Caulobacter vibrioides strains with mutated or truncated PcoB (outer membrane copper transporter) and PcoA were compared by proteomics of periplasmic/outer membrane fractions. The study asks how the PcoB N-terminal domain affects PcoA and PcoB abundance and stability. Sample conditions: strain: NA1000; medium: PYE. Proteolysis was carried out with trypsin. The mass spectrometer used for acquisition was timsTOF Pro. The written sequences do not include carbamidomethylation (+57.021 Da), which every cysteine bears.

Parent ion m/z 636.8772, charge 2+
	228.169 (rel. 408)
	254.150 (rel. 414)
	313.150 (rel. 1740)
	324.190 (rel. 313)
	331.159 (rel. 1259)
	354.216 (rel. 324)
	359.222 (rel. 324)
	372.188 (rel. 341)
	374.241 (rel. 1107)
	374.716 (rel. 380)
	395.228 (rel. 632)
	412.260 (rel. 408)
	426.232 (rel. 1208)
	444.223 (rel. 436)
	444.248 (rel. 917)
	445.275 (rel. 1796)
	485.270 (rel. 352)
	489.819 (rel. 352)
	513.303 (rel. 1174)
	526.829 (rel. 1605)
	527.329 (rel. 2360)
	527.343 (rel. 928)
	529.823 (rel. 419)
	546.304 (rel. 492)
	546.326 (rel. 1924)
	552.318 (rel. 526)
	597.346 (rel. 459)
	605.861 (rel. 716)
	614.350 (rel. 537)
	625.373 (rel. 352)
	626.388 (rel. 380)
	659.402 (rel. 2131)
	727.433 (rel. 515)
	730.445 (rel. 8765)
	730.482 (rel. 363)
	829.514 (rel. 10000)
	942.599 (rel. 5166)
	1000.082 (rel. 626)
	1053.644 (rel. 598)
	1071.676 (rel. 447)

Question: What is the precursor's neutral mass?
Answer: From (m/z − 1.00728) × 2 we get 1271.740 Da.

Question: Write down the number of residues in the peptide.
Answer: 13 amino acid residues.

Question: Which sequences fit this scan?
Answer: TTQIVALTAGAVK (confident)

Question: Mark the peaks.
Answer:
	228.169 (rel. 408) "y2-H2O"
	254.150 (rel. 414) "?"
	313.150 (rel. 1740) "b3-H2O"
	324.190 (rel. 313) "?"
	331.159 (rel. 1259) "b3"
	354.216 (rel. 324) "?"
	359.222 (rel. 324) "?"
	372.188 (rel. 341) "?"
	374.241 (rel. 1107) "y4"
	374.716 (rel. 380) "?"
	395.228 (rel. 632) "?"
	412.260 (rel. 408) "?"
	426.232 (rel. 1208) "b4-H2O"
	444.223 (rel. 436) "?"
	444.248 (rel. 917) "b4"
	445.275 (rel. 1796) "y5"
	485.270 (rel. 352) "?"
	489.819 (rel. 352) "?"
	513.303 (rel. 1174) "?"
	526.829 (rel. 1605) "y11-H2O++"
	527.329 (rel. 2360) "?"
	527.343 (rel. 928) "?"
	529.823 (rel. 419) "?"
	546.304 (rel. 492) "?"
	546.326 (rel. 1924) "y6"
	552.318 (rel. 526) "?"
	597.346 (rel. 459) "?"
	605.861 (rel. 716) "?"
	614.350 (rel. 537) "b6"
	625.373 (rel. 352) "?"
	626.388 (rel. 380) "?"
	659.402 (rel. 2131) "y7"
	727.433 (rel. 515) "b7"
	730.445 (rel. 8765) "y8"
	730.482 (rel. 363) "?"
	829.514 (rel. 10000) "y9"
	942.599 (rel. 5166) "y10"
	1000.082 (rel. 626) "?"
	1053.644 (rel. 598) "y11-NH3"
	1071.676 (rel. 447) "?"

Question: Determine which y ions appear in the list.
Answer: y4, y5, y6, y7, y8, y9 and y10.

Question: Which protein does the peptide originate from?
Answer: Aminoacyl-histidine dipeptidase (CCNA_03127, A0A0H3CE08), residues 351 to 363.

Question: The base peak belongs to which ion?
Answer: m/z 829.514 corresponds to y9, i.e. the last 9 residues (VALTAGAVK), charge 1+.

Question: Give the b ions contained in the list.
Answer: b3, b4, b6 and b7.